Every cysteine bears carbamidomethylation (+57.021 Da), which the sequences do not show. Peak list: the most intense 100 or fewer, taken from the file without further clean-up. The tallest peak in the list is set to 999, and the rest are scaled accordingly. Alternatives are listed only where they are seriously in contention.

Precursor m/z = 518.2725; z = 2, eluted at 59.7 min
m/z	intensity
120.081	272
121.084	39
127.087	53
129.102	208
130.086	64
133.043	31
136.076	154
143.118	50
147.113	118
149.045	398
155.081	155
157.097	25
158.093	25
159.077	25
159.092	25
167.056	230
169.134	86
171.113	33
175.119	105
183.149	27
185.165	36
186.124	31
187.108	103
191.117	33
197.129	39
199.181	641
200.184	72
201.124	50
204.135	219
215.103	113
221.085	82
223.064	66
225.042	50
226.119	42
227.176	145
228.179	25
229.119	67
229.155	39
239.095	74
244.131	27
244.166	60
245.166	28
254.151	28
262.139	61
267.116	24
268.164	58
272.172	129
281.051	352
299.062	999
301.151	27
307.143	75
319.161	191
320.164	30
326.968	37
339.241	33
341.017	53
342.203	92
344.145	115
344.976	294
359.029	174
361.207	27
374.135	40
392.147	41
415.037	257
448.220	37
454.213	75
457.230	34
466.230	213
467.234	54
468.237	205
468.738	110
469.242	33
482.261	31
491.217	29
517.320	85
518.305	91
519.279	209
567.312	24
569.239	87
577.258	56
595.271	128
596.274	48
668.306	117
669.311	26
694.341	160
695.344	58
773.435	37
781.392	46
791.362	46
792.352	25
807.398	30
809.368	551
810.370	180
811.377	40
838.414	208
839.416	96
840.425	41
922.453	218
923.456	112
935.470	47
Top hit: ILDVEFDGK
Confidence: 0.99
Modifications: none | Molecular formula: C47H74N10O16 | Calculated mass: 1034.5284 Da | Share of listed intensity explained: 41%
Explained peaks:
imm. F 120.081
imm. F isotope 121.084
y1-H2O 129.102
y1-NH3 130.086
y1 147.113
y2-H2O 186.124
y2-NH3 187.108
a2 199.181
a2 isotope 200.184
y2 204.135
b2 227.176
b2 isotope 228.179
y3-H2O 301.151
y3 319.161
y3 isotope 320.164
b3 342.203
DVE internal 344.145
EFD-H2O internal 374.135
EFD internal 392.147
y4-H2O 448.220
LDVE internal 457.230
y4 466.230
y4 isotope 467.234
DVEF internal 491.217
y5-H2O 577.258
y5 595.271
y5 isotope 596.274
y6 694.341
y6 isotope 695.344
y7-H2O 791.362
y7 809.368
y7 isotope 810.370
y7 2nd isotope 811.377
y8 922.453
y8 isotope 923.456

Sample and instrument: The material is from Sporothrix sp. Protease: trypsin. Instrument: Orbitrap Exploris 480; fragmentation: HCD.